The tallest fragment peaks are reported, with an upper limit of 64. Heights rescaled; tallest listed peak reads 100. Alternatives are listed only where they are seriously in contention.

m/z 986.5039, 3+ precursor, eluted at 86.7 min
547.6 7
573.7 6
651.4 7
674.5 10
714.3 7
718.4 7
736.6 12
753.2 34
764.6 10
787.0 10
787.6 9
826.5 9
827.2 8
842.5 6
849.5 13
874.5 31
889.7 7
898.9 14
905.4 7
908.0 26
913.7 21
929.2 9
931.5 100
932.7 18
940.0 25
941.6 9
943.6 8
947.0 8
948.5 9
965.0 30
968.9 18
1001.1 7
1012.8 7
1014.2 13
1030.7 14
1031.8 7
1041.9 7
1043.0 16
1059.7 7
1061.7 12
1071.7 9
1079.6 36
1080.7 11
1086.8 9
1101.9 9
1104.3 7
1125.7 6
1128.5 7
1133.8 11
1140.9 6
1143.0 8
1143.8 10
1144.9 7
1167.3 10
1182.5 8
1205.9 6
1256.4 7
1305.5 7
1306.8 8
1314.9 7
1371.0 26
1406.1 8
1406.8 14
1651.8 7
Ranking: {"M[+15.9949]VFAGELDSLPEQAFYLVGSIDEVIAK": "highly likely, 90%"}
Modified residues: oxidation on M1 | Elemental formula: C135H209N29O43S | Monoisotopic mass: 2956.4780 Da | Mass error: +4.0 ppm | Intensity explained: 63% | Cleavages seen: 13 of 26 | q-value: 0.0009 | Neutral mass: 2956.490 Da | Stretches of unproven order: M1-E6, D8-L10, P11-E12, Q13-A14, D22-I25, A26-K27
Fragment assignments:
547.6 7 ?
573.7 6 ?
651.4 7 b_6
674.5 10 y_6
714.3 7 ?
718.4 7 ?
736.6 12 ?
753.2 34 b_14++
764.6 10 b_7
787.0 10 ?
787.6 9 y_7
826.5 9 b_15++
827.2 8 y_15++
842.5 6 ?
849.5 13 ?
874.5 31 y_8
889.7 7 ?
898.9 14 ?
905.4 7 ?
908.0 26 b_16++
913.7 21 y_9-H2O
929.2 9 ?
931.5 100 y_9
932.7 18 y_9 isotope
940.0 25 y_17++
941.6 9 ?
943.6 8 ?
947.0 8 ?
948.5 9 b_9-H2O
965.0 30 ?
968.9 18 ?
1001.1 7 ?
1012.8 7 y_10-H2O
1014.2 13 b_18++
1030.7 14 y_10
1031.8 7 y_10 isotope
1041.9 7 ?
1043.0 16 b_19++
1059.7 7 ?
1061.7 12 b_10-H2O
1071.7 9 ?
1079.6 36 b_10
1080.7 11 b_10 isotope
1086.8 9 ?
1101.9 9 ?
1104.3 7 ?
1125.7 6 y_11-H2O
1128.5 7 ?
1133.8 11 b_21-H2O++
1140.9 6 ?
1143.0 8 b_21++
1143.8 10 y_11
1144.9 7 y_11 isotope
1167.3 10 ?
1182.5 8 ?
1205.9 6 ?
1256.4 7 ?
1305.5 7 ?
1306.8 8 y_12
1314.9 7 ?
1371.0 26 b_25++
1406.1 8 y_26++ or b_26++
1406.8 14 ?
1651.8 7 b_15

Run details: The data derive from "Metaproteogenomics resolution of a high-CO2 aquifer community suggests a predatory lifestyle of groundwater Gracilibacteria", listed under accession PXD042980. The sample: organism: groundwater microbial community; material: filtered groundwater biomass; setting: high-CO2 cold-water geyser groundwater; extract: SDS protein extract, in-gel tryptic digest. The digest was prepared with trypsin. Mass spectrometer LTQ Orbitrap Elite, fragmentation CID. Expect fragment mass errors of up to 0.5 m/z.